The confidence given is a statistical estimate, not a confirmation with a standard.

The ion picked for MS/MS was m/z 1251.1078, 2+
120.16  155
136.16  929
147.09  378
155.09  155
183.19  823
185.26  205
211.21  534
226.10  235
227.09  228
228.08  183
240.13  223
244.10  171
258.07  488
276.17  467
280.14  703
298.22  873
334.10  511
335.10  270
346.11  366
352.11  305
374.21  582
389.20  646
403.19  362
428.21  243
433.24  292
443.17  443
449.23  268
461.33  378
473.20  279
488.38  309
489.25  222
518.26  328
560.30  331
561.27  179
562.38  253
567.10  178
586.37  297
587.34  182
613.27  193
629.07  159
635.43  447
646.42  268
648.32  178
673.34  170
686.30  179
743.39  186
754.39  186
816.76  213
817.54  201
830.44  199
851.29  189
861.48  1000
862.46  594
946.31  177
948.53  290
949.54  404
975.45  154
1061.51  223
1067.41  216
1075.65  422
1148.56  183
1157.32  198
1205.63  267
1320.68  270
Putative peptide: STYPLSYGPQSDGSLSPEFVIEK [near certain]
Mods: none
Molecular formula: C113H169N25O39
Calculated mass: 2500.2010 Da
Error: +0.0 ppm
Intensity explained: 38%
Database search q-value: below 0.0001
From protein: Acetolactate synthase (ilvB, I7FZV4)
Precursor neutral mass: 2500.201 Da
Identified fragments: 147.09 -> y1, 276.17 -> y2, 389.20 -> y3, 488.38 -> y4, 635.43 -> y5, 861.48 -> y7, 948.53 -> y8, 1061.51 -> y9, 1148.56 -> y10, 1205.63 -> y11, 1320.68 -> y12, 1075.65 -> y20²⁺, 1157.32 -> y21²⁺, 352.11 -> b3, 449.23 -> b4, 562.38 -> b5, 334.10 -> b3-H2O, 120.16 -> immonium F, 136.16 -> immonium Y, 862.46 -> y7 iso1

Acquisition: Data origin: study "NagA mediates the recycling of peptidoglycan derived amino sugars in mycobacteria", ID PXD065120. The sample was taken from Mycolicibacterium smegmatis. Conditions of this sample: material: whole cells; medium: Middlebrook 7H9; time: mid-exponential phase (OD600 0.8); genotype: wild type. The peptides result from digestion with trypsin. Spectra were acquired on Orbitrap Fusion. Fragments were measured at unit resolution, so match them within 0.5 m/z.